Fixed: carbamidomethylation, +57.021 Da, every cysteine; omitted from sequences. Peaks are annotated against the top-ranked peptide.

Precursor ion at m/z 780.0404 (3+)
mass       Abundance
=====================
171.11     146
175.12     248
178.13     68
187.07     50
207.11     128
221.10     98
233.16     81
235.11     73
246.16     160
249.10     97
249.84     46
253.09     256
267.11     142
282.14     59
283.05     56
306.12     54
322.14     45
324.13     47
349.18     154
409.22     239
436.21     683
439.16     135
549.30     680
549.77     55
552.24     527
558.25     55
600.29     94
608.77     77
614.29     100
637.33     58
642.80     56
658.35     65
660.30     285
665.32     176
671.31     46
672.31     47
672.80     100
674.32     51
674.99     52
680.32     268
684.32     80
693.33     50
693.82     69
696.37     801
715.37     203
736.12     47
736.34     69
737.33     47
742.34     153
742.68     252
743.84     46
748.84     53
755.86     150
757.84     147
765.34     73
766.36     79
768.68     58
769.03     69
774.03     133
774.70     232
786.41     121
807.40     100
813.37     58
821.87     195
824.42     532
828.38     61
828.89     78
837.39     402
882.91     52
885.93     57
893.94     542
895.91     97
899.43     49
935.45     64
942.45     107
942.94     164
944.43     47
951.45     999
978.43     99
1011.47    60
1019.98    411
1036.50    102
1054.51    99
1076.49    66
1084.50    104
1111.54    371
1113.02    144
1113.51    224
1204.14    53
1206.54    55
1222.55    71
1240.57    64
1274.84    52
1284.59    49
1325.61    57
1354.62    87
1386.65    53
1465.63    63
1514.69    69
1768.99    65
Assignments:
175.12 y1
349.18 y3
436.21 y4
549.30 y5
696.37 y6
824.42 y7
1054.51 y9
1111.54 y10
1240.57 y11
1354.62 y12
755.86 y13^2+
837.39 y14^2+
893.94 y15^2+
951.45 y16^2+
1019.98 y17^2+
680.32 y17^3+
1084.50 y18^2+
1113.02 y19^2+
742.34 y19^3+
171.11 b2
552.24 b5
665.32 b6
828.38 b7
549.77 b9^2+
614.29 b10^2+
1284.59 b11
642.80 b11^2+
693.33 b12^2+
1514.69 b13
757.84 b13^2+
821.87 b14^2+
807.40 y7-NH3
935.45 y8-H2O
1036.50 y9-H2O
828.89 y14-NH3^2+
942.45 y16-H2O^2+
1011.47 y17-NH3^2+
282.14 b3-H2O
684.32 b12-H2O^2+
748.84 b13-H2O^2+
942.94 b16-H2O^2+
637.33 a6
774.03 precursor-H2O^3+
187.07 internal GE
249.10 internal EH-H2O
253.09 internal HD
267.11 internal EH
306.12 internal GEH-H2O
324.13 internal GEH
439.16 internal GEHD
693.82 b12^2+ isotope
742.68 y19^3+ isotope
1113.51 y19^2+ isotope
Rank 1: LGEHDIYRNEGTEQFISSSR 99%
Calculated mass: 2337.0986 Da
Intensity explained: 74%
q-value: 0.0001
Neutral mass: 2337.099 Da
Order taken from the database: none

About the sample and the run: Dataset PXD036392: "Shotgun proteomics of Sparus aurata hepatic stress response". Material from Sparus aurata was analysed. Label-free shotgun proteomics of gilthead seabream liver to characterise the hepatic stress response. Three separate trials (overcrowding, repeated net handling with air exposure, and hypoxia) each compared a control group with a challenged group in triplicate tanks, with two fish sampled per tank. Sample conditions: material: liver; trial: net handling; time: 45 days. Digestion protease: trypsin. Instrument of acquisition: Q Exactive.